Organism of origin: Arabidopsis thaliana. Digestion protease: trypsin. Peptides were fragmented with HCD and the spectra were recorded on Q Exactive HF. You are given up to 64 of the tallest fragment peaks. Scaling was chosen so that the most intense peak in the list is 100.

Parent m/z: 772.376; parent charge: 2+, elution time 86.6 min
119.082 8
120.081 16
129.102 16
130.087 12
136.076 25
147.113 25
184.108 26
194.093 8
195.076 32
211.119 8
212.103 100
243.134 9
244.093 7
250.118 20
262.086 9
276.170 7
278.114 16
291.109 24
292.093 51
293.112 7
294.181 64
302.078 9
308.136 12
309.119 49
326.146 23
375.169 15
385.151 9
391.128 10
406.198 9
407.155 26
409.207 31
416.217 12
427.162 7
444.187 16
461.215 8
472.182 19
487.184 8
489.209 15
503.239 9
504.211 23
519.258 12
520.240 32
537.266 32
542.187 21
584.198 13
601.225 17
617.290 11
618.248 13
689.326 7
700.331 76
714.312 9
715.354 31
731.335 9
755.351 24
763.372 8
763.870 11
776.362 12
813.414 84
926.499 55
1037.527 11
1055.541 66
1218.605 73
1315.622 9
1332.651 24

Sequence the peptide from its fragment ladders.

From precursor m/z 772.376 and charge 2+, the neutral mass comes to 1542.737 Da.

In the y series, reading runs from the C-terminus and begins at water plus a proton (19.018):
y1 147.113: +128.095 = K
y2 294.181: +147.068 = F
y3 409.207: +115.026 = D
y4 537.266: +128.059 = Q
y5 700.331: +163.065 = Y
y6 813.414: +113.083 = L/I
y7 926.499: +113.085 = L/I
y8 1055.541: +129.042 = E
y9 1218.605: +163.064 = Y
y10 1332.651: +114.046 = N
Last y -> MH+ (whole peptide): 211.09 = a gap that could be N + P

The b series is read from the N-terminus and starts from a proton (1.007):
b2 212.103: +211.096 = a gap that could be N + P
b3 326.146: +114.043 = N
b4 489.209: +163.063 = Y
b5 618.248: +129.039 = E
b6 731.335: +113.087 = L/I

Combined: <211.096>NYELLYQDFK. These steps give only the mass of each gap. Mass does not tell L from I, so L stands for either.

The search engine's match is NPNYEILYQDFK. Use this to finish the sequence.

Gap 211.096 -> NP (211.096)
The whole peptide comes to 1542.735 Da, against 1542.737 measured.

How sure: 0.99
Peaks accounted for: 120.081 -> imm. F; 129.102 -> y1-H2O+; 130.087 -> y1-NH3+; 136.076 -> imm. Y; 147.113 -> y1+; 184.108 -> a2+; 194.093 -> b2-H2O+; 195.076 -> b2-NH3+; 212.103 -> b2+; 243.134 -> internal EI; 244.093 -> internal QD; 250.118 -> internal NY-CO; 276.170 -> y2-H2O+; 278.114 -> internal NY; 293.112 -> internal YE; 294.181 -> y2+; 308.136 -> b3-H2O+; 309.119 -> b3-NH3+; 326.146 -> b3+; 375.169 -> internal PNY; 406.198 -> internal YEI; 407.155 -> internal NYE; 409.207 -> y3+; 461.215 -> a4+; 472.182 -> b4-NH3+; 489.209 -> b4+; 504.211 -> internal PNYE; 519.258 -> y4-H2O+; 520.240 -> y4-NH3+; 537.266 -> y4+; 601.225 -> b5-NH3+; 617.290 -> internal PNYEI; 618.248 -> b5+; 700.331 -> y5+; 714.312 -> b6-NH3+; 715.354 -> y11++; 731.335 -> b6+; 763.372 -> precursor-H2O++; 763.870 -> precursor-H2O++ iso1; 813.414 -> y6+; 926.499 -> y7+; 1037.527 -> y8-H2O+; 1055.541 -> y8+; 1218.605 -> y9+; 1315.622 -> y10-NH3+; 1332.651 -> y10+